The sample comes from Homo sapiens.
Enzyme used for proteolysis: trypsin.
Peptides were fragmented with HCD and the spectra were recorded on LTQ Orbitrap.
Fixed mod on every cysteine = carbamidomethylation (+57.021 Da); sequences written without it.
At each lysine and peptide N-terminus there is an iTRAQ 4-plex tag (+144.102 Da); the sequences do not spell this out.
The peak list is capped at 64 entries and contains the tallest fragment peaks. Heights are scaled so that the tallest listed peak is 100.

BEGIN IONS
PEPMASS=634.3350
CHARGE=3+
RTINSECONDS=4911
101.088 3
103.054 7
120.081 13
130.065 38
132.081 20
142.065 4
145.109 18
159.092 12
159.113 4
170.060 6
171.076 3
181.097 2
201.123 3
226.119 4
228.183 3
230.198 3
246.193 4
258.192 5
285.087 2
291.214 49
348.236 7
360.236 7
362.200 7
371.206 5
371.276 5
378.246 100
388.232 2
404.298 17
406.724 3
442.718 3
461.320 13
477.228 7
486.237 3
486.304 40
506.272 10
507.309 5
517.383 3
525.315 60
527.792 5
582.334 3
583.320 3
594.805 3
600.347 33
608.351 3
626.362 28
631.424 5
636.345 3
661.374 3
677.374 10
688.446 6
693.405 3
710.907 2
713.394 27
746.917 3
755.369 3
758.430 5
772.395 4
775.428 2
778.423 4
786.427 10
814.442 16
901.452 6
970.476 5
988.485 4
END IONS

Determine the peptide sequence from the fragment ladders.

Neutral precursor mass: 1899.983 Da, from m/z 634.3350 at charge 3+.

Series: y; read from: C-terminus; start: water plus a proton (19.018):
y1 291.214: +272.196 = K(+144.10)
y2 378.246: +87.032 = S
y3 525.315: +147.069 = F
y4 626.362: +101.047 = T
y5 713.394: +87.032 = S
y6 814.442: +101.048 = T
Remaining mass between the last y ion and MH+: 1086.55 = a stretch that the mass alone does not identify

We read the b series from the N-terminus, starting from a proton (1.007):
b1 258.192: +257.185 = L/I with the terminal +144.10
b2 371.276: +113.084 = L/I
b3 486.304: +115.028 = D
b4 600.347: +114.043 = N
b5 786.427: +186.080 = W
b6 901.452: +115.025 = D
b7 988.485: +87.033 = S

Given the precursor mass, the b ion at 988.485 and the y ion at 814.442 break bonds that are 99.07 apart: V

The peptide LLDNWDSVTSTFSK is the match, with a theoretical mass of 1899.982 Da. Note that the steps do not separate L from I.

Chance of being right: 0.99
Assigned peaks: 291.214: y1 | 378.246: y2 | 525.315: y3 | 626.362: y4 | 713.394: y5 | 814.442: y6 | 258.192: b1 | 371.276: b2 | 486.304: b3 | 600.347: b4 | 786.427: b5 | 901.452: b6 | 988.485: b7 | 360.236: y2-H2O | 507.309: y3-H2O | 608.351: y4-H2O | 582.334: b4-H2O | 583.320: b4-NH3 | 970.476: b7-H2O | 230.198: a1 | 758.430: a5 | 201.123: VT internal | 120.081: Imm-F | 159.092: Imm-W | 145.109: intact tag